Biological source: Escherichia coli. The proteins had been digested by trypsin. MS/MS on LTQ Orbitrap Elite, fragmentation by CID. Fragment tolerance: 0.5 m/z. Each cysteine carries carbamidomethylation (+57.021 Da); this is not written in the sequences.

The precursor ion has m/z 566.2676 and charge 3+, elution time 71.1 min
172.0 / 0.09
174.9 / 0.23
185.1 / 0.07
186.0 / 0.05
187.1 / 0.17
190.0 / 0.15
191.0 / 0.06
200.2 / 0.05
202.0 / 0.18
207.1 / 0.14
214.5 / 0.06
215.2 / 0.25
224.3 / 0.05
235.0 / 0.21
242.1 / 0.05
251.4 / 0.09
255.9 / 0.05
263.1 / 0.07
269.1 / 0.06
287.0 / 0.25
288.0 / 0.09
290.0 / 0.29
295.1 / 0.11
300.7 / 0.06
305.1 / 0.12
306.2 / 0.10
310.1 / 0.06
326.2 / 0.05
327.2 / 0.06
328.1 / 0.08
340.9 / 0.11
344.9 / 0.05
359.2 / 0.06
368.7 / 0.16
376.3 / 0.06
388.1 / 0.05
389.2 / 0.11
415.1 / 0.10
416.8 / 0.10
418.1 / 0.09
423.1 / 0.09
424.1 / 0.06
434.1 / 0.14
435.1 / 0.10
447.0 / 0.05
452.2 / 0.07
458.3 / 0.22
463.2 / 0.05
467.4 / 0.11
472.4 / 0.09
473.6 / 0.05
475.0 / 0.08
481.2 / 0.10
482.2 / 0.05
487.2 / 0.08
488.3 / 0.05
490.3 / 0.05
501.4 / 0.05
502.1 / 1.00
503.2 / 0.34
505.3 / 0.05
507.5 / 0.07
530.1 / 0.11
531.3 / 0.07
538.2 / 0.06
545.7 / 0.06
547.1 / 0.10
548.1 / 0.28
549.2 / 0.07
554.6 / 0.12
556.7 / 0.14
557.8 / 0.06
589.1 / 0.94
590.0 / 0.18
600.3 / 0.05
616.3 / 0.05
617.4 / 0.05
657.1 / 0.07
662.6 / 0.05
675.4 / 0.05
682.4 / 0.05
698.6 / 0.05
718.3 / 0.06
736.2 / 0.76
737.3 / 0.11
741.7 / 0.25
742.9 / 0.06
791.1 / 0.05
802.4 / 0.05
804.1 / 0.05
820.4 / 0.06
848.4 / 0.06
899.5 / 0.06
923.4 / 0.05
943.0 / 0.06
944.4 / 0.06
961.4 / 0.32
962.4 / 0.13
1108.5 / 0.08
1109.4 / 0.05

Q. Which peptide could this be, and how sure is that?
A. {"LTMEKGDSVFSPDDR": "near certain"}

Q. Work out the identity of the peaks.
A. y1 at 174.9; y2 at 290.0; y4 at 502.1; y4²⁺ at 251.4; y5 at 589.1; y5²⁺ at 295.1; y6 at 736.2; y6²⁺ at 368.7; y7²⁺ at 418.1; y10²⁺ at 548.1; y13²⁺ at 741.7; b2 at 215.2; b9 at 961.4; b9²⁺ at 481.2; b10 at 1108.5; b10²⁺ at 554.6; a2 at 187.1; b8-NH3²⁺ or b8-H2O²⁺ at 423.1; y4+i at 503.2; y5+i at 590.0; y6+i at 737.3; b9+i at 962.4; b10+i at 1109.4

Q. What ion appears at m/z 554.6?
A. That's b10²⁺ at m/z 554.6, in other words the first 10 residues (LTMEKGDSVF), charge 2+.

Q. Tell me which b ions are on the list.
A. b2, b9 and b10.

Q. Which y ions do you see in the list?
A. y1, y2, y4, y5, y6, y7, y10 and y13.

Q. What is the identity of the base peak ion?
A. That peak, m/z 502.1, is y4: the last 4 residues (PDDR), charge 1+.